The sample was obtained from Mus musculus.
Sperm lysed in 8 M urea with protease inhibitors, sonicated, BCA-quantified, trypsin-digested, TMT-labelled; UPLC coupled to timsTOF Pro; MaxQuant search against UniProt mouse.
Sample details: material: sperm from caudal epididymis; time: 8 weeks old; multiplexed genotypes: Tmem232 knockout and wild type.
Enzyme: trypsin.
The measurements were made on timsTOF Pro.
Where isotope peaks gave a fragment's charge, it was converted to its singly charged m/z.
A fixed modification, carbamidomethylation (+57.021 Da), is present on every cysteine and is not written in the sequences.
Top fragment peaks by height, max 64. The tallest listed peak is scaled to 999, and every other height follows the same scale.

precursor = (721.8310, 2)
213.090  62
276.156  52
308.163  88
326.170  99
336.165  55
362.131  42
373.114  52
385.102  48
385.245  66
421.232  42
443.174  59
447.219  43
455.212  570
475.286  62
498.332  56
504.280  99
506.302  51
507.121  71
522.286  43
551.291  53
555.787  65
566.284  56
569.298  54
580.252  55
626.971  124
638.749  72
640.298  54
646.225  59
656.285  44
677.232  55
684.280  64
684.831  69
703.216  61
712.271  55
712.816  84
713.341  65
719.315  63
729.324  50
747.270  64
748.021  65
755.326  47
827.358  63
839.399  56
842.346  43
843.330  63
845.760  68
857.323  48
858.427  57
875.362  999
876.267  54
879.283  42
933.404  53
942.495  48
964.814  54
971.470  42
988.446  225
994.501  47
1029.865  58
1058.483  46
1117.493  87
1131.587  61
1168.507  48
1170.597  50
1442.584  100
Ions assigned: 213.090 = b(2)+, 276.156 = y(2)+, 308.163 = b(3)-H2O+, 326.170 = b(3)+, 455.212 = b(4)+, 712.816 = precursor-H2O++, 988.446 = y(8)+, 1117.493 = y(9)+
Sequences that fit: {"(pyro)-QTLEAIEDM(ox)HEK": 0.85, "(pyro)-QTLEIAEDM(ox)HEK": 0.05}
Modified residues: cyclisation to pyroglutamate on the N-terminus and oxidation on M9; Elemental formula: C60H95N15O24S; Calculated mass: 1441.6395 Da